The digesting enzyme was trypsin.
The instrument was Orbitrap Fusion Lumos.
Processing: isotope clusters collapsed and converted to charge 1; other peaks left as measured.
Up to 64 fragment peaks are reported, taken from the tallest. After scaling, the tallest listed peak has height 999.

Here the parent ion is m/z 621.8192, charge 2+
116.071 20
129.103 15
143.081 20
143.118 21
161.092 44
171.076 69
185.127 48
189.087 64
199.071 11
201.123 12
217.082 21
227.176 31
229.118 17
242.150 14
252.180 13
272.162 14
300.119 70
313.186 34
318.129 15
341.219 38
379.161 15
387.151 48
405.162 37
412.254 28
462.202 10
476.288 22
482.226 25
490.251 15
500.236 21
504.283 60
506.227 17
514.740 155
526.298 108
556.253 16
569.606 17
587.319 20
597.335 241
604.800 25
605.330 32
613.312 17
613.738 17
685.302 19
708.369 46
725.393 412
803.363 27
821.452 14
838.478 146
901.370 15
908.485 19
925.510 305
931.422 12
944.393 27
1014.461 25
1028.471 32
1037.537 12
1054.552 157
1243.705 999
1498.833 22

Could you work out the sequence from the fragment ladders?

Precursor (2+) at m/z 621.8192: neutral mass 1241.624 Da.

y series from the C-terminal end, starting value H2O + H+ (19.018):
y1 185.127: +166.109 = R(+10.01)
y2 313.186: +128.059 = Q
y3 412.254: +99.068 = V
y4 526.298: +114.044 = N
y5 597.335: +71.037 = A
y6 725.393: +128.058 = Q
y7 838.478: +113.085 = L/I
y8 925.510: +87.032 = S
y9 1054.552: +129.042 = E
Last y ion to whole peptide (MH+): 188.08 = maybe G + M, or S + T; order not shown

b ladder, starting at 1.007 for a proton, read from the N-terminus:
b2 189.087: +188.080 = maybe G + M, or S + T; order not shown
b3 318.129: +129.042 = E
b4 405.162: +87.033 = S

The steps fix [gap 188.080]ESLQANVQR[+10.0083], where a mass stands for residues that they leave open. Any L could be I.

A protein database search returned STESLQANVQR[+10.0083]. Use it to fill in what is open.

The gap of 188.080 is ST, calculated 188.080.
Total: 1241.624 Da calculated, 1241.624 Da from the precursor.

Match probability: 0.99
Assignments: y(1) at 185.127, y(2) at 313.186, y(3) at 412.254, y(4) at 526.298, y(5) at 597.335, y(6) at 725.393, y(7) at 838.478, y(8) at 925.510, y(9) at 1054.552, b(2) at 189.087, b(3) at 318.129, b(4) at 405.162, y(6)-17 at 708.369, y(7)-17 at 821.452, y(8)-17 at 908.485, b(2)-18 at 171.076, b(3)-18 at 300.119, b(4)-18 at 387.151, b(5)-18 at 500.236, a(2) at 161.092, precursor-17^2 at 613.312, int. ES-18 at 199.071, int. SL at 201.123, int. ES at 217.082, int. LQ at 242.150